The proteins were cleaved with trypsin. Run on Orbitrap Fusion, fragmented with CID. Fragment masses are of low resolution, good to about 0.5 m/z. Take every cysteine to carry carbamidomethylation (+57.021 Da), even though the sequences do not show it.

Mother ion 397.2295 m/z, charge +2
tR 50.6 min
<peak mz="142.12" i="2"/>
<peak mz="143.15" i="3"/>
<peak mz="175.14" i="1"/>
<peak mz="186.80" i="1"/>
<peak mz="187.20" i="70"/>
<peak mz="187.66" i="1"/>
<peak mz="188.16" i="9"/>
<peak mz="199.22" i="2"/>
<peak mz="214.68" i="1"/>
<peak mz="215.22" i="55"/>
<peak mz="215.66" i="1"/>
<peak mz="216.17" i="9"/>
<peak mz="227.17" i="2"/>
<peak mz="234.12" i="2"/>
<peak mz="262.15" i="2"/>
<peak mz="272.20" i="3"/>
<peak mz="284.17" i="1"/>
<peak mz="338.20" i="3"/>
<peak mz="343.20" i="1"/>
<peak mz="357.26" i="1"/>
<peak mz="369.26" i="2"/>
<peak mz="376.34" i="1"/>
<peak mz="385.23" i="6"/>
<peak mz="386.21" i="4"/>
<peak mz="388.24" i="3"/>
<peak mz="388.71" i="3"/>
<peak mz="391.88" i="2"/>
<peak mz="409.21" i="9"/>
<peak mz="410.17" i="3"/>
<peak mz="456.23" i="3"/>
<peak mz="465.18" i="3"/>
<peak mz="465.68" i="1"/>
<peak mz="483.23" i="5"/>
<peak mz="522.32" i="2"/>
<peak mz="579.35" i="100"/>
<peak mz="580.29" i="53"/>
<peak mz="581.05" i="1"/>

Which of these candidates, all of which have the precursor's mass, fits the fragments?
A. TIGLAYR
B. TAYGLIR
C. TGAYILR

The answer is A. How many b and y ions match? 10 for A, 1 for B and 1 for C.

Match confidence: very high, 99%
Ion assignments: y_2 at 338.20, y_3 at 409.21, y_4 at 522.32, y_5 at 579.35, b_2 at 215.22, b_3 at 272.20, b_4 at 385.23, b_5 at 456.23, a_2 at 187.20, parent-H2O++ at 388.24, y_3 isotope at 410.17